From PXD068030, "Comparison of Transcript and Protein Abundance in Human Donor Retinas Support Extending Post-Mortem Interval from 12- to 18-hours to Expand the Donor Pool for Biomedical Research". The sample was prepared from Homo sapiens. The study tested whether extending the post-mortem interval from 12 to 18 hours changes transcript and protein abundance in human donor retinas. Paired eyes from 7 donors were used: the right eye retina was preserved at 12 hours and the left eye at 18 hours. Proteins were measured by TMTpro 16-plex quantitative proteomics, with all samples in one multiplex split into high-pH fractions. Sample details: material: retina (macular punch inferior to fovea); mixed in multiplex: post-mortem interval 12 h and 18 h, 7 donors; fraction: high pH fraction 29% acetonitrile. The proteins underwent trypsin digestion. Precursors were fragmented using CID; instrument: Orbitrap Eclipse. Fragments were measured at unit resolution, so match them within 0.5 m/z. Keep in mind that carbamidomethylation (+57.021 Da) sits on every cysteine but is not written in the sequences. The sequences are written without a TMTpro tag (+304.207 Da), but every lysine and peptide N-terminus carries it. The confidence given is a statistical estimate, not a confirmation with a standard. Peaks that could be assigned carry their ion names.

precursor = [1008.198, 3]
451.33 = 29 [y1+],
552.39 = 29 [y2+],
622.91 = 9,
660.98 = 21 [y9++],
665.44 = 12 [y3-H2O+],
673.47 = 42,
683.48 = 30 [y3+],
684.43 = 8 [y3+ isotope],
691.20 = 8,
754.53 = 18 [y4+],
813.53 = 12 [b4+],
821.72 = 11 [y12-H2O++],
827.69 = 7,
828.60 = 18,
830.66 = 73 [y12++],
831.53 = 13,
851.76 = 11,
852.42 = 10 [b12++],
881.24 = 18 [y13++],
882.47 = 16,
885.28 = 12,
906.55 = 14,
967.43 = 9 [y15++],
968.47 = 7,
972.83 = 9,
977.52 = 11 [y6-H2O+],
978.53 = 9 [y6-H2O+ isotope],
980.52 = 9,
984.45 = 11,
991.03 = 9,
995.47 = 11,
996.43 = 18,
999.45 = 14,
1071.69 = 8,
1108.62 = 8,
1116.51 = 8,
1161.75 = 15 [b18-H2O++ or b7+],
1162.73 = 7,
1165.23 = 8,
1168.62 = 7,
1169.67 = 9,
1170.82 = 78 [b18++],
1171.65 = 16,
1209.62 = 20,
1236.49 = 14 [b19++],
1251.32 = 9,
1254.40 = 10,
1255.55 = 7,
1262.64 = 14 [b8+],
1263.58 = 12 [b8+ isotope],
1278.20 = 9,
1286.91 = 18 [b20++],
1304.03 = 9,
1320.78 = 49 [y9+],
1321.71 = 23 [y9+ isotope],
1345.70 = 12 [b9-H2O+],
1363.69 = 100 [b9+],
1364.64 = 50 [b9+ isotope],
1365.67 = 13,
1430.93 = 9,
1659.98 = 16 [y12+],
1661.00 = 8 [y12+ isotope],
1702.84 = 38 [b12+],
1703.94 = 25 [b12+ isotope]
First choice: VYMDYNATTPLEPEVIQAMTK (prob. 0.99)
Mods: only the fixed ones | Elemental formula: C123[13C]14H218N26[15N]4O41S2 | Monoisotopic mass: 3021.5688 Da | Share of listed intensity explained: 66% | Source protein: Selenocysteine lyase (SCLY, Q96I15) | Stretches of unproven order: V1-D4, Y5-N6, A7-T8, P10-E12, P13-Q17